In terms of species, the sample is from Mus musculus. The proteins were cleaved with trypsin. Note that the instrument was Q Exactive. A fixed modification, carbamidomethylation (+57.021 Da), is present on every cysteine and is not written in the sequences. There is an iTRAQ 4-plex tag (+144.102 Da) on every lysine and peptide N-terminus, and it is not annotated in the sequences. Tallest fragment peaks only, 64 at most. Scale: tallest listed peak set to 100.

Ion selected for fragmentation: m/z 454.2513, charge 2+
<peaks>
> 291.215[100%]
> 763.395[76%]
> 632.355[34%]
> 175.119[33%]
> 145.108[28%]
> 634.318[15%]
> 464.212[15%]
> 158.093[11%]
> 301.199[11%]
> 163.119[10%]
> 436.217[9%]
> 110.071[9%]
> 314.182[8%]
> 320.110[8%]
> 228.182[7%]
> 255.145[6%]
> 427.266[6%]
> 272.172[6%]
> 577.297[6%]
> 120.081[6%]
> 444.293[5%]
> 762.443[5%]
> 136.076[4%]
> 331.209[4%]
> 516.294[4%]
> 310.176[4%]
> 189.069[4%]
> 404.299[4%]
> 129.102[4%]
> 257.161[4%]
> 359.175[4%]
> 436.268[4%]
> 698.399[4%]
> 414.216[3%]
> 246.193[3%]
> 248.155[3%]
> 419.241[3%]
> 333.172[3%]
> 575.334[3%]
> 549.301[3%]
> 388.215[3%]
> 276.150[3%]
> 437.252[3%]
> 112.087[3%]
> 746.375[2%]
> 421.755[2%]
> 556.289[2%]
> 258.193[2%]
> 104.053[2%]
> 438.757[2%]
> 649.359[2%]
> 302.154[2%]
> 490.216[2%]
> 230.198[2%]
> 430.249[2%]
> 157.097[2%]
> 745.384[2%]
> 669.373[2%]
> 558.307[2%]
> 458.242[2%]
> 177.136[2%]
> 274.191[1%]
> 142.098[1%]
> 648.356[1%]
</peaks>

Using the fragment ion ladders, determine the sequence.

The neutral mass of the precursor (m/z 454.2513, 2+) is 906.488 Da.

The y series is read from the C-terminus and starts from water plus a proton (19.018):
y1 175.119: +156.101 = R
y2 274.191: +99.072 = V
y3 331.209: +57.018 = G
y4 444.293: +113.084 = L/I
y5 575.334: +131.041 = M
y6 632.355: +57.021 = G
From the end of the y ladder to the whole peptide (MH+): 275.14 = M with the terminal +144.10

b series | from N-terminus | start H+ (1.007):
b1 276.150: +275.143 = M with the terminal +144.10
b2 333.172: +57.022 = G
b3 464.212: +131.040 = M
b4 577.297: +113.085 = L/I
b5 634.318: +57.021 = G
From the last b ion to the whole peptide (MH+ - H2O): 255.17 = perhaps R + V (order unknown)

Answer: the peptide is MGMLGVR, with calculated mass 906.490 Da. The ladders do not distinguish L from I.

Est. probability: 0.99
Peak identities:
y1: 175.119
y2: 274.191
y3: 331.209
y4: 444.293
y5: 575.334
y6: 632.355
b1: 276.150
b2: 333.172
b3: 464.212
b4: 577.297
b5: 634.318
y1-NH3: 158.093
y2-NH3: 257.161
y3-NH3: 314.182
y4-NH3: 427.266
y5-NH3: 558.307
a1: 248.155
a3: 436.217
a4: 549.301
int. GML: 302.154
int. GMLG: 359.175
immonium M: 104.053
immonium R-NH3: 112.087
cleaved tag: 145.108